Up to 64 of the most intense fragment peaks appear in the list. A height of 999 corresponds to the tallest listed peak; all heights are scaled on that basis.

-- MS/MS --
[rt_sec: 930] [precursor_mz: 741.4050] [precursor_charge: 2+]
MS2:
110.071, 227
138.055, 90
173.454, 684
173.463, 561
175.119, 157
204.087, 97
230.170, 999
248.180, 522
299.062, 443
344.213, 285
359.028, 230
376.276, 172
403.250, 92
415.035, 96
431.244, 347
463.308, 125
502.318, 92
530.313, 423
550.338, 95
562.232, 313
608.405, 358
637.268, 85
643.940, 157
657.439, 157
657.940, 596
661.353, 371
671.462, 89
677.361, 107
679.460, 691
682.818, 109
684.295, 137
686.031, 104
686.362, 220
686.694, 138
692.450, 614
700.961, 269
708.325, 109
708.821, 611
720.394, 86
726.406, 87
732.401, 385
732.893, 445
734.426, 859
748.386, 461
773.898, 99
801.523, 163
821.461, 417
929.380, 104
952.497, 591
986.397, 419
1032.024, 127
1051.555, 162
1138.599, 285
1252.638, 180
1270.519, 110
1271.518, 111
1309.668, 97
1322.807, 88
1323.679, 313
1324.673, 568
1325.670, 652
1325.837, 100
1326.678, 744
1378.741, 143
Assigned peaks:
376.28  y1 +K(+229.16)
463.31  y2 +S
550.34  y3 +S
734.43  y5 +PS
821.46  y6 +S
952.50  y7 +M
1138.60  y9 +SV
344.21  b1 +(+229.16)-N
431.24  b2 +S
530.31  b3 +V
661.35  b4 +M
748.39  b5 +S
403.25  a2
502.32  a3
720.39  a5
732.40  precursor-18(2+)
732.89  precursor-17(2+)
230.17  intact tag
Putative IDs:
1. (+229.16)-NSVMSPSSSK(+229.16) (confidence 99%)
Modifications: a TMT 6/10/11-plex tag on the N-terminus and a TMT 6/10/11-plex tag on K10 | Theoretical neutral mass: 1480.7961 Da | Mass error: -0.5 ppm | Intensity explained: 35% | Cleavages seen: 8 of 9 | Taxon: Homo sapiens | Residues the ladder does not order: P6-S7

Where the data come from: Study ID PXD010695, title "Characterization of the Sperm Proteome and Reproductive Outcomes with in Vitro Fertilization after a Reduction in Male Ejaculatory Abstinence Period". Organism: Homo sapiens. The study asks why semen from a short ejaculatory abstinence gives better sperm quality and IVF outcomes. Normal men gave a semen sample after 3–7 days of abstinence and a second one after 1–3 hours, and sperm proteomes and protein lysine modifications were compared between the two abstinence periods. Recorded for this sample: material: sperm from semen; clinical group: normal. Peptides were produced with trypsin as the protease. Instrument used: Orbitrap Fusion. Fragmentation used: HCD.